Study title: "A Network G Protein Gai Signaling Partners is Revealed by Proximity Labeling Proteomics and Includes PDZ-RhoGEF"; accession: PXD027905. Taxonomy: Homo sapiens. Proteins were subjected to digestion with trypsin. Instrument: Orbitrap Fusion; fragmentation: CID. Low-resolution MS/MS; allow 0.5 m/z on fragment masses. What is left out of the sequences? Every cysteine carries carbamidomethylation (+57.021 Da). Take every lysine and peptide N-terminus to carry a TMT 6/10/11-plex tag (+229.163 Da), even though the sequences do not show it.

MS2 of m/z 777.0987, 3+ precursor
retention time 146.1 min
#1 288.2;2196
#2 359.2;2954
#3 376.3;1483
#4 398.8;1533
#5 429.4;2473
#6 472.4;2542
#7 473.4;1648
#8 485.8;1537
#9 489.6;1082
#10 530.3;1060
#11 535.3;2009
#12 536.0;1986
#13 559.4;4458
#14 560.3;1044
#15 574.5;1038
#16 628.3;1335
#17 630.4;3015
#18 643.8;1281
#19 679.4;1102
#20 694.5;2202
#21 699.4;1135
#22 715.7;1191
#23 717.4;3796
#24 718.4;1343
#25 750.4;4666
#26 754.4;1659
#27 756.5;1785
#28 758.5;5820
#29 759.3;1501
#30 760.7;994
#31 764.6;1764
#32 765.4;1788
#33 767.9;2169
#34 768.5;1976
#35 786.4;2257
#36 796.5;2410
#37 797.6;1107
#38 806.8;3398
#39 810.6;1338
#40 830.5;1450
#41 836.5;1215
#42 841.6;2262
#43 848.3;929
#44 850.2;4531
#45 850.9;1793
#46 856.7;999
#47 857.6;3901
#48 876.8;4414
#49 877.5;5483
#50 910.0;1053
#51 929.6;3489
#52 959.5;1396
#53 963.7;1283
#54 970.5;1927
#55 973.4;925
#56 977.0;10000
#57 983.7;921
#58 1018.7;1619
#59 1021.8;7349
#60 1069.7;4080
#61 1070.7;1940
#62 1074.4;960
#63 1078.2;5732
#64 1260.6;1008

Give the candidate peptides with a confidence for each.
TAAELAAIVGEDELSASLALR
Conf.: firm

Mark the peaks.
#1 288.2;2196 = y2
#2 359.2;2954 = y3
#3 376.3;1483 = ?
#4 398.8;1533 = ?
#5 429.4;2473 = ?
#6 472.4;2542 = y4
#7 473.4;1648 = ?
#8 485.8;1537 = ?
#9 489.6;1082 = ?
#10 530.3;1060 = ?
#11 535.3;2009 = ?
#12 536.0;1986 = ?
#13 559.4;4458 = y5
#14 560.3;1044 = y5 M+1
#15 574.5;1038 = ?
#16 628.3;1335 = ?
#17 630.4;3015 = y6
#18 643.8;1281 = ?
#19 679.4;1102 = ?
#20 694.5;2202 = ?
#21 699.4;1135 = y7-H2O
#22 715.7;1191 = ?
#23 717.4;3796 = y7
#24 718.4;1343 = y7 M+1
#25 750.4;4666 = b13^2
#26 754.4;1659 = ?
#27 756.5;1785 = ?
#28 758.5;5820 = ?
#29 759.3;1501 = ?
#30 760.7;994 = ?
#31 764.6;1764 = ?
#32 765.4;1788 = ?
#33 767.9;2169 = ?
#34 768.5;1976 = b6-H2O
#35 786.4;2257 = b6
#36 796.5;2410 = ?
#37 797.6;1107 = ?
#38 806.8;3398 = b14^2
#39 810.6;1338 = ?
#40 830.5;1450 = y8
#41 836.5;1215 = ?
#42 841.6;2262 = b15-H2O^2
#43 848.3;929 = ?
#44 850.2;4531 = b15^2
#45 850.9;1793 = ?
#46 856.7;999 = ?
#47 857.6;3901 = b7
#48 876.8;4414 = ?
#49 877.5;5483 = ?
#50 910.0;1053 = ?
#51 929.6;3489 = ?
#52 959.5;1396 = y9
#53 963.7;1283 = ?
#54 970.5;1927 = b8
#55 973.4;925 = ?
#56 977.0;10000 = b18-H2O^2
#57 983.7;921 = ?
#58 1018.7;1619 = ?
#59 1021.8;7349 = b19^2
#60 1069.7;4080 = b9
#61 1070.7;1940 = b9 M+1
#62 1074.4;960 = ?
#63 1078.2;5732 = b20^2
#64 1260.6;1008 = y12